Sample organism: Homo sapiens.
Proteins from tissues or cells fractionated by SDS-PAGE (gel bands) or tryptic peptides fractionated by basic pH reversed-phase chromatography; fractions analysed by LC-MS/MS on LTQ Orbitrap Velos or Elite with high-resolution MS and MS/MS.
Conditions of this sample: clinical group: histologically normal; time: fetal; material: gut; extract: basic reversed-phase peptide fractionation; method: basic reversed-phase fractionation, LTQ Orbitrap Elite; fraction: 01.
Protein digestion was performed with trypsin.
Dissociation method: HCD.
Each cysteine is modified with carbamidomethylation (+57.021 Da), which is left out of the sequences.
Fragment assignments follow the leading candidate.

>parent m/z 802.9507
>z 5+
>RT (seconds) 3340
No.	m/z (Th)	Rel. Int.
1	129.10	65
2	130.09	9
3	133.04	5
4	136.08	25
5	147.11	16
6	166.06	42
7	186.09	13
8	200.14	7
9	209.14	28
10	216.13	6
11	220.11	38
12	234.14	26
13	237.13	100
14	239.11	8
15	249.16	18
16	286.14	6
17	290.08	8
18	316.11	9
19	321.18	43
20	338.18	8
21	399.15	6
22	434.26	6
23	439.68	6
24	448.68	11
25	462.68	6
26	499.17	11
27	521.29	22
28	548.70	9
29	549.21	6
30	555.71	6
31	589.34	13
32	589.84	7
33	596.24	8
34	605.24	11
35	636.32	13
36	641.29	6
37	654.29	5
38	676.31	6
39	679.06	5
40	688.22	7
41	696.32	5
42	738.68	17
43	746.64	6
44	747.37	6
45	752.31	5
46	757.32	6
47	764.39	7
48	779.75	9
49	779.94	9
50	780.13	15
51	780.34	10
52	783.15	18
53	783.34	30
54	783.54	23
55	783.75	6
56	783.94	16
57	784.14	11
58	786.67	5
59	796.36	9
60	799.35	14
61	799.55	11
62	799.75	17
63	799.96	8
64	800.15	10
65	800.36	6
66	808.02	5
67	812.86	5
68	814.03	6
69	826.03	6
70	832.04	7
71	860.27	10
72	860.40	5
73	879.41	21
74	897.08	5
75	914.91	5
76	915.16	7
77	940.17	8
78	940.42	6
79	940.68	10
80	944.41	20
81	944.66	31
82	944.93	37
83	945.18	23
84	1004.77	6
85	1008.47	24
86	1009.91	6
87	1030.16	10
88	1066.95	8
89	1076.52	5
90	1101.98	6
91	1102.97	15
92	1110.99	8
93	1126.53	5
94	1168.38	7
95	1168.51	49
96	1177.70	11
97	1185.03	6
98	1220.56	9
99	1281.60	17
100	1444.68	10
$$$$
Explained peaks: y1 +K = 147.11, y2 +S = 234.14, y3 +S = 321.18, y4 +I = 434.26, y5 +S = 521.29, y6 +D = 636.32, y7 +Q = 764.39, y8 +N(+0.98) = 879.41, y11^2+ +ICE = 641.29, y19^3+ = 738.68, y23^3+ = 897.08, b2 +VH = 237.13, b3 +T = 338.18, b7^2+ = 462.68, b9^2+ +GD = 548.70, b10^2+ +L = 605.24, b19^3+ = 752.31, y1-H2O = 129.10, y1-NH3 = 130.09, y2-H2O = 216.13, b10-H2O^2+ = 596.24, a2 = 209.14, prec-H2O^5+ = 799.35, prec-NH3^5+ = 799.55, internal-GDL = 286.14, C(cam) immonium = 133.04, Y immonium = 136.08, prec-NH3^5+ isotope = 799.75
Possible sequences: {"VHTECCHGDLLECADDRADLAKYICEN(+0.98)QDSISSK": "more likely than not, 75%", "VHTECCHGDLLECADDRADLAKYICENQ(+0.98)DSISSK": "less likely, 25%"}
These differ only in where the modification sits.
Organism: Homo sapiens
Precursor neutral mass: 4009.717 Da